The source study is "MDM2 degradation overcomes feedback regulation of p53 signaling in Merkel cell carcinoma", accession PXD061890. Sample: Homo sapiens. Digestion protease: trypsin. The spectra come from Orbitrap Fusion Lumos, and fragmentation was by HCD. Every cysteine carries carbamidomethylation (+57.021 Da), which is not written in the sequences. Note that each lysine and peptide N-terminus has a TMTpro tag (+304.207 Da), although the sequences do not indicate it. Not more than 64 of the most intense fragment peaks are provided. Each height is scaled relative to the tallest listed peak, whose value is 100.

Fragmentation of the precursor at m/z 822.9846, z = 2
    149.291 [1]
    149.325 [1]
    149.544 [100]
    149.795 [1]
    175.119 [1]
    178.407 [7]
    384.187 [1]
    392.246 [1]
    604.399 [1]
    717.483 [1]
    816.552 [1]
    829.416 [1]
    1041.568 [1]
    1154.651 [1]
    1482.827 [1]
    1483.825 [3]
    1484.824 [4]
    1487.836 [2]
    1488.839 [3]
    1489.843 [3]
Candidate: SVLLVSNLNPER
Probability correct: 90%
Modifications: only the fixed ones
Formula: C66[13C]7H126N18[15N]2O22
Monoisotopic mass: 1643.9531 Da
Error: +0.9 ppm
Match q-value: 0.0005
Species: Homo sapiens
Peptide ends: one end was not made by the enzyme
Order not fixed by the main ion series: S6-E11
Interpreted peaks: {"y(1)": 175.119, "y(7)": 829.416, "y(9)": 1041.568, "y(10)": 1154.651, "b(1)": 392.246, "b(3)": 604.399, "b(4)": 717.483, "b(5)": 816.552, "y(3)-17": 384.187}